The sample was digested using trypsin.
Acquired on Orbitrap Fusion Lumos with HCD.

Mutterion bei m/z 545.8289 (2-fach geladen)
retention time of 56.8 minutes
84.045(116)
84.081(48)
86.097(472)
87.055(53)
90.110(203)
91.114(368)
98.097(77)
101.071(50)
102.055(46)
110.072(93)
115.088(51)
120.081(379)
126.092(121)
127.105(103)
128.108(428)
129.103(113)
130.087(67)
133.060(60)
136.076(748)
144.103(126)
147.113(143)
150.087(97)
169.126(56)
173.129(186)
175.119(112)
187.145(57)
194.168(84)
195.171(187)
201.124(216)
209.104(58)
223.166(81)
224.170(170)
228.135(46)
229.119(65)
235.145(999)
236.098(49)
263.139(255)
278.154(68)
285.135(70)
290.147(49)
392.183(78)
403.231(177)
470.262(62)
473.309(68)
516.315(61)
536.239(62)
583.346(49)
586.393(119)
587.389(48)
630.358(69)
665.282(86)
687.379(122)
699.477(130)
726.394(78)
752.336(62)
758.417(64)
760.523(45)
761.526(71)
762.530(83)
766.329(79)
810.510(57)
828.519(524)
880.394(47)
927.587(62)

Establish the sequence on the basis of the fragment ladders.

The precursor at m/z 545.8289, charge 2+, has a neutral mass of 1089.643 Da.

For the y series, read from the C-terminus and start from water plus a proton (19.018):
y1 147.113: +128.095 = K
y 473.309: +326.196 = a stretch that the mass alone does not identify
y 586.393: +113.084 = L/I
y 699.477: +113.084 = L/I
y 828.519: +129.042 = E
y 927.587: +99.068 = V
From the last y ion to the whole peptide (MH+): 163.06 = Y

Beginning at a proton (1.007), read the b ions from the N-terminus:
b2 263.139: +262.132 = a gap that could be V + Y
b3 392.183: +129.044 = E

These steps get as far as YVELL(326.196 Da)K, leaving the gaps open. Any L could be I.

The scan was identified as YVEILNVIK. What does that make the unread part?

326.196 = NVI (calculated 326.195)
Whole peptide: calculated 1089.643 Da, measured 1089.643.

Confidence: 0.99
Assigned peaks: a2 = 235.145, immonium Y = 136.076, y7 = 828.519, immonium L/I = 86.097, b2 = 263.139, int. VE-CO = 201.124, y1 = 147.113, y6 = 699.477, y5 = 586.393, immonium E-H2O = 84.045, y1-H2O = 129.103, b3 = 392.183, y4 = 473.309, y1-NH3 = 130.087, int. VE = 229.119, y8 = 927.587, int. EILN = 470.262, y7-H2O = 810.510, immonium N = 87.055, immonium K-NH3 = 84.081, immonium E = 102.055, int. LN = 228.135